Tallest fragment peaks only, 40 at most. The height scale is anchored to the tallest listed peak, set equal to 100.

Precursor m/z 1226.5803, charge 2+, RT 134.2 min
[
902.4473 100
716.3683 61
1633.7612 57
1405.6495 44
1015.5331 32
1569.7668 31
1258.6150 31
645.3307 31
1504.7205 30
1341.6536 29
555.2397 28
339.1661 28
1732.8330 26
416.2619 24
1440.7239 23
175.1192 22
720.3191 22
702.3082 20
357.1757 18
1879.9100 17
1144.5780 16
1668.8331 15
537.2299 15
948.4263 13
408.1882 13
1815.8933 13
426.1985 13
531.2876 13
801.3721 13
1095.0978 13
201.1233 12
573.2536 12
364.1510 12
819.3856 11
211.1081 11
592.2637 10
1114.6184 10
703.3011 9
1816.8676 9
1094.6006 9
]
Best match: EVQSEFVEVM[+15.9949]NEIWANDQIR - 99%
PTMs: oxidation on M10
Chemical formula: C106H162N28O37S
Calculated mass: 2451.1376 Da
Precursor error: +3.4 ppm
Labelled peaks:
902.4473 y7+
716.3683 y6+
1633.7612 y13+
1405.6495 y11+
1015.5331 y8+
1569.7668 y13-CH4SO+
1258.6150 y10+
645.3307 y5+
1504.7205 y12+
1341.6536 y11-CH4SO+
555.2397 b5-H2O+
339.1661 b3-H2O+
1732.8330 y14+
416.2619 y3+
1440.7239 y12-CH4SO+
175.1192 y1+
720.3191 b6+
702.3082 b6-H2O+
357.1757 b3+
1879.9100 y15+
1144.5780 y9+
1668.8331 y14-CH4SO+
948.4263 b8+
1815.8933 y15-CH4SO+
426.1985 b4-H2O+
531.2876 y4+
801.3721 b7-H2O+
201.1233 a2+
573.2536 b5+
364.1510 SEF internal
819.3856 b7+
211.1081 b2-H2O+

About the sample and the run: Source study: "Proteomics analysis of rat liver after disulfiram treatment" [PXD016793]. The sample originates from Rattus norvegicus. Recorded for this sample: strain: Sprague-Dawley; material: liver; treatment: none (standard diet alone); dose: 0 mg/kg body weight; medium: standard diet; time: 12 weeks. Proteins were digested with trypsin. Fragmentation by HCD; spectra measured on Q Exactive.